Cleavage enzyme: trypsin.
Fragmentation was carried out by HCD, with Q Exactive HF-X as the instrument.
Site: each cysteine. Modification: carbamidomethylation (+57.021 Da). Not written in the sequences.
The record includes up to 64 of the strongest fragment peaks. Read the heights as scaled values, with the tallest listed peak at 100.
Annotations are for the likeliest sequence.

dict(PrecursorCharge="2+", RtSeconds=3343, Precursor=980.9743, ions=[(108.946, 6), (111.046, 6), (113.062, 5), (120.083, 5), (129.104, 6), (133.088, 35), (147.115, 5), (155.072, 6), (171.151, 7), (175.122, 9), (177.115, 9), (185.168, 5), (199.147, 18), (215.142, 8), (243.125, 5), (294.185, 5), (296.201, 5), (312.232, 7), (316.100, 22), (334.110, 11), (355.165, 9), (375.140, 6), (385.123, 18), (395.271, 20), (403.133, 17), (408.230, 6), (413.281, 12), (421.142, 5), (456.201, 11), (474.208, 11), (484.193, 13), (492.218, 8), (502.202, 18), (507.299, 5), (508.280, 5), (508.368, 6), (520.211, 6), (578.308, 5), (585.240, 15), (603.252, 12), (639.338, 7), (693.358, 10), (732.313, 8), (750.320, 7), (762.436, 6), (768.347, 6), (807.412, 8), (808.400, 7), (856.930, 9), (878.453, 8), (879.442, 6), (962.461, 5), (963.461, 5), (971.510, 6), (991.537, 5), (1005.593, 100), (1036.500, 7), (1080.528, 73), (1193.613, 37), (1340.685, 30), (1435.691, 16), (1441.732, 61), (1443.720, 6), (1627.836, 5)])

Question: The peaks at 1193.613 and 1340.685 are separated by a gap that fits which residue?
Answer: Observed 147.072, residue mass 147.068, matched to phenylalanine (F).

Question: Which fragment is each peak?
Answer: F immonium (120.08), y1 (175.12), b3-H2O (316.10), b3 (334.11), int(NEM) (375.14), b4-H2O (403.13), b4 (421.14), a5 (492.22), b5-H2O (502.20), b5 (520.21), b6-H2O (603.25), y5 (639.34), b7-H2O (750.32), y8-NH3 (962.46), y8-NH3 isotope (963.46), y9 (1080.53), y10 (1193.61), y11 (1340.69), y12 (1441.73), y14 (1627.84)

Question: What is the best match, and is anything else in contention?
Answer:
#1 EGM(ox)SVTFITPNEMGYLR (secure)

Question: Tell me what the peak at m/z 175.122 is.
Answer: The ion observed at m/z 175.122 is y1. It represents the last residue (R), charge 1+.